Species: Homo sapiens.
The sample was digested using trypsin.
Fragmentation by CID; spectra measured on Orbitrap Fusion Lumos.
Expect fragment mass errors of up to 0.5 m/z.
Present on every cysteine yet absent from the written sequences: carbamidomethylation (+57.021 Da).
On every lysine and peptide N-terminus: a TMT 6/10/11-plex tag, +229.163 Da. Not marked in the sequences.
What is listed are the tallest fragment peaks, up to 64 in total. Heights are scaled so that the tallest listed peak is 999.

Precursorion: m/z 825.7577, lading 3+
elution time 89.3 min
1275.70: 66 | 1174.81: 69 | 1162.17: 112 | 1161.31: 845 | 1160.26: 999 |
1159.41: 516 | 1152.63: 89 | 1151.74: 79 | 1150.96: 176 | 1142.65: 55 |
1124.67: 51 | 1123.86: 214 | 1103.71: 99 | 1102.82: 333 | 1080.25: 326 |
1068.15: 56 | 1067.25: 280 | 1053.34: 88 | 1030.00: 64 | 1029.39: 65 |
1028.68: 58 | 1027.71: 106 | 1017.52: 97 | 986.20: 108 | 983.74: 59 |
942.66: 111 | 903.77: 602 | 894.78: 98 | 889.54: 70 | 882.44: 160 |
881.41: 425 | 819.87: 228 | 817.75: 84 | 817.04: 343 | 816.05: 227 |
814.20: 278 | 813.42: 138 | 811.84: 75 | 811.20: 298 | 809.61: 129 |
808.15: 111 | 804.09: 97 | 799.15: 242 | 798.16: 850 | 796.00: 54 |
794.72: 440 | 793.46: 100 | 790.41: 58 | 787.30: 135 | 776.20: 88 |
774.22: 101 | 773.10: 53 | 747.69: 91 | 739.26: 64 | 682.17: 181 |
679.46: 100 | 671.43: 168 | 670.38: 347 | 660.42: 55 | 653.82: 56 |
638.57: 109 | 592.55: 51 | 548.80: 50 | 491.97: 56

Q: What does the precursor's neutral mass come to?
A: That works out to 2474.251 Da: (m/z − 1.00728) × 3.

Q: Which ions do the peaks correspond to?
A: 670.38 is y6; 1027.71 is y7 +K; 1174.81 is y8 +F; 1275.70 is y9 +T; 638.57 is y9(2+); 682.17 is y10(2+) +S; 747.69 is y11(2+) +M; 798.16 is y12(2+) +T; 942.66 is y15(2+) +SSD; 986.20 is y16(2+) +S; 1029.39 is y17(2+) +S; 1080.25 is y18(2+) +T; 679.46 is b5; 881.41 is b7 +SD; 903.77 is b13(2+); 1017.52 is b15(2+) +PM; 1067.25 is b16(2+) +V; 1102.82 is b17(2+) +A; 1150.96 is b18(2+) +P; 819.87 is precursor-H2O(3+); 671.43 is y6 isotope; 882.44 is b7 isotope; 1028.68 is y7 isotope

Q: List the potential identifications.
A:
- STSSSSDTMSTFKPMVAPR, confident

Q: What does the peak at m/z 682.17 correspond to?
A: m/z 682.17 is assigned as y10(2+), that is, the last 10 residues (STFKPMVAPR), charge 2+.